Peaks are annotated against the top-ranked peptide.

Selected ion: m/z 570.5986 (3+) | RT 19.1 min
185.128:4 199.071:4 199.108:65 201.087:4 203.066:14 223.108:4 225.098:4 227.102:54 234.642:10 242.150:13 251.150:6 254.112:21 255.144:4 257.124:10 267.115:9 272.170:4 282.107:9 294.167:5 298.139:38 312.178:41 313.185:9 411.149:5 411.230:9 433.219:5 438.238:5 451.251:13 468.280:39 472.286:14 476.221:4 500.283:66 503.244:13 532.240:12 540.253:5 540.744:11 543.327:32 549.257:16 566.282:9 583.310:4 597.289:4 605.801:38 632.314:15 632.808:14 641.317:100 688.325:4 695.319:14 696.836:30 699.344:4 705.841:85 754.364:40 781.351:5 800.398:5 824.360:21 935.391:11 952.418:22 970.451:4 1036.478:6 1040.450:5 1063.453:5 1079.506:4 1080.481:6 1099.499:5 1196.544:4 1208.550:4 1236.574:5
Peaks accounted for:
* 312.178 = y2
* 468.280 = y3
* 234.642 = y3 2+
* 583.310 = y4
* 549.257 = y8 2+
* 605.801 = y9 2+
* 641.317 = y10 2+
* 705.841 = y11 2+
* 754.364 = y12 2+
* 503.244 = y12 3+
* 203.066 = b2
* 294.167 = y2-H2O
* 451.251 = y3-NH3
* 566.282 = y4-NH3
* 695.319 = y5-NH3
* 824.360 = y6-NH3
* 952.418 = y7-NH3
* 476.221 = y7-H2O 2+
* 1079.506 = y8-H2O
* 1080.481 = y8-NH3
* 540.253 = y8-H2O 2+
* 540.744 = y8-NH3 2+
* 597.289 = y9-NH3 2+
* 632.314 = y10-H2O 2+
* 632.808 = y10-NH3 2+
* 696.836 = y11-H2O 2+
* 282.107 = b3-H2O
* 411.149 = b4-H2O
* 185.128 = internal-AL
* 199.108 = internal-PE-CO
* 201.087 = internal-EA
* 227.102 = internal-PE
* 242.150 = internal-LQ
* 257.124 = internal-QQ
* 298.139 = internal-PEA
* 313.185 = internal-ALQ
Top hit: DSPEALQQEEDRHR
Certainty: 99%
Precursor error: -1.5 ppm
Matched intensity: 75%
Taxon: Leishmania mexicana
Stretches of unproven order: D1-S2, Q7-E10, H13-R14

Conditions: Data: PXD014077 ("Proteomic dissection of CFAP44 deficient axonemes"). The biological source of the sample is Leishmania mexicana MHOM/GT/2001/U1103. Sample details: strain: MHOM/GT/2001/U1103 Cas9 T7; material: flagellar skeletons (axonemes) of promastigotes; genotype: parental (Cas9 T7); extract: detergent- and salt-insoluble flagellar skeleton fraction. Protease for the digest: trypsin. Mass spectrometer Q Exactive, fragmentation HCD.